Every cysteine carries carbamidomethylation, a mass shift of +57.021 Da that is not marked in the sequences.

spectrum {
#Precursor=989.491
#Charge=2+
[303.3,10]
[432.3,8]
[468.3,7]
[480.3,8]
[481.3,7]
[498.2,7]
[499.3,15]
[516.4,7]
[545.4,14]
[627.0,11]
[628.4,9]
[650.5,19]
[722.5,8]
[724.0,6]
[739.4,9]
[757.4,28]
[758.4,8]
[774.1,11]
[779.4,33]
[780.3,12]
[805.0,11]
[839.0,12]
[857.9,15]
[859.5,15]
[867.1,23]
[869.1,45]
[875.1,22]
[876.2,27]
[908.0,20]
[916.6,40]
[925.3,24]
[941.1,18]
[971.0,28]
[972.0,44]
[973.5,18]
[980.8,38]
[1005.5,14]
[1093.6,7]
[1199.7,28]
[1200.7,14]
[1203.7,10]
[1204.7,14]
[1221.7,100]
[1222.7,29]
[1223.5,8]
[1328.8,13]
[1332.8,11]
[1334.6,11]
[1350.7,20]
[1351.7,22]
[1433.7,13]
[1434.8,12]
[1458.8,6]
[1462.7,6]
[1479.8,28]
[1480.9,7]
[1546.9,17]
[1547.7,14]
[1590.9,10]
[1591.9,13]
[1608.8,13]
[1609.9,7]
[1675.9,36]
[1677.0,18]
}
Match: IQKEEEPENNTVIEGVK + a sodium ion in place of a proton (+21.982 Da) (site open)
Est. probability: 90%
From protein: SWI/SNF complex subunit SWI3 (SWI3, P32591) | Position in protein: 166-182 | Observed mass: 1976.967 Da
Assignments:
303.3	y3
432.3	y4
499.3	b4
545.4	y5
628.4	b5
739.4	b6-H2O
757.4	b6
758.4	b6 M+1
774.1	b13^2+
805.0	y14^2+
859.5	y8
867.1	b15^2+
869.1	y15^2+
916.6	b16^2+
973.5	y9
980.8	precursor-H2O^2+
1005.5	b8
1203.7	y11-H2O
1204.7	y11-NH3
1221.7	y11
1222.7	y11 M+1
1332.8	y12-H2O
1334.6	b11
1350.7	y12
1433.7	b12
1434.8	b12 M+1
1462.7	y13-NH3
1479.8	y13
1480.9	y13 M+1
1546.9	b13
1547.7	b13 M+1
1591.9	y14-NH3
1608.8	y14
1609.9	y14 M+1
1675.9	b14
1677.0	b14 M+1

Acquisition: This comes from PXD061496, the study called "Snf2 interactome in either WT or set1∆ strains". The sample was sourced from Saccharomyces cerevisiae. Sample details: material: Snf2-GFP affinity purification; extract: GFP nanobody pull-down, in-gel trypsin digest. Digested with trypsin. Spectra were acquired on Orbitrap Fusion. Fragment tolerance: 0.5 m/z.